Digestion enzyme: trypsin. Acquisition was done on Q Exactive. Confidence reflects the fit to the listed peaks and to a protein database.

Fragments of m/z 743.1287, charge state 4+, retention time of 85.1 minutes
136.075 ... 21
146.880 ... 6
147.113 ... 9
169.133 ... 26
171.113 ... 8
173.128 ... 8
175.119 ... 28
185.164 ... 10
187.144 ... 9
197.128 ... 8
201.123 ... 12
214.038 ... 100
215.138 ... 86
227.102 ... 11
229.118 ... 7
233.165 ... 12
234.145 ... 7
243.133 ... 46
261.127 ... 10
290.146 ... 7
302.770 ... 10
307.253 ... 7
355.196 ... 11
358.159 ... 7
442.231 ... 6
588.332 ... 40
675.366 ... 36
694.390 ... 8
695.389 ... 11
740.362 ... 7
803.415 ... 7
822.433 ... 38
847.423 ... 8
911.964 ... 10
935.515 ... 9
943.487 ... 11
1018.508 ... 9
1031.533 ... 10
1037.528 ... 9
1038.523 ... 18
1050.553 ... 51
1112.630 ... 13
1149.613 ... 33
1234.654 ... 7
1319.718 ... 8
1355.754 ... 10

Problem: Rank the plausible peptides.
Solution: IEDGFSLKEQLQDM[Oxidation]GLVDLFSPEKSK (high, 99%)

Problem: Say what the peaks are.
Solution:
147.113	y1
171.113	int. GL
173.128	int. SL-CO
201.123	int. SL
215.138	a2
227.102	int. PE
229.118	int. DL
234.145	y2
243.133	b2
355.196	int. PEK
358.159	b3
442.231	int. SPEK
588.332	y5
675.366	y6
803.415	y21+++
822.433	y7
911.964	y16++
935.515	y8
1050.553	y9
1149.613	y10
1319.718	y12

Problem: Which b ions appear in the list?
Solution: b2 and b3.

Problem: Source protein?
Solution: Antithrombin-III (SERPINC1, P01008), residues 357 to 382.

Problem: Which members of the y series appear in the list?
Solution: y1, y2, y5, y6, y7, y8, y9, y10, y12, y16 and y21.